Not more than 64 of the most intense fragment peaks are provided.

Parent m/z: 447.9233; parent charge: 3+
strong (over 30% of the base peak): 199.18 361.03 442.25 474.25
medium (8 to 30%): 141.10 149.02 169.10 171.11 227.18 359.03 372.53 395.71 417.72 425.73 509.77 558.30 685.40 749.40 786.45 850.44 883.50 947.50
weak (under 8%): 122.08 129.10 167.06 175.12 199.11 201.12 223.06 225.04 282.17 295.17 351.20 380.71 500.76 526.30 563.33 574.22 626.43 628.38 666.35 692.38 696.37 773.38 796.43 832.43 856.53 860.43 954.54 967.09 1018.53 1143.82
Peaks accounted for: 175.12: y_1 +R; 563.33: y_4 +LM(ox)K; 282.17: y_4++; 692.38: y_5 +E; 749.40: y_6 +G; 850.44: y_7 +T; 425.73: y_7++; 947.50: y_8 +P; 474.25: y_8++; 1018.53: y_9 +A; 509.77: y_9++; 558.30: y_10++ +P; 372.53: y_10+++; 227.18: b_2 +LL; 628.38: y_5-CH4SO; 685.40: y_6-CH4SO; 786.45: y_7-CH4SO; 832.43: y_7-H2O; 883.50: y_8-CH4SO; 442.25: y_8-CH4SO++; 954.54: y_9-CH4SO; 500.76: y_9-H2O++; 526.30: y_10-CH4SO++; 199.18: a_2; 141.10: int. PA-CO; 169.10: int. PA; 171.11: int. PT-CO; 199.11: int. PT
Putative IDs:
1) LLPAPTGELM(ox)KR: 99%
Precursor error: -0.4 ppm
Share of listed intensity explained: 78%
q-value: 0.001
Species: Spironucleus salmonicida
Precursor neutral mass: 1340.748 Da

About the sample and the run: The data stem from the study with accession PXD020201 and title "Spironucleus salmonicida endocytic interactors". Derived from Spironucleus salmonicida. Recorded for this sample: extract: native anti-HA co-immunoprecipitation eluate. Proteins were cut into peptides with trypsin. Tandem mass spectra were obtained on Orbitrap Fusion Lumos.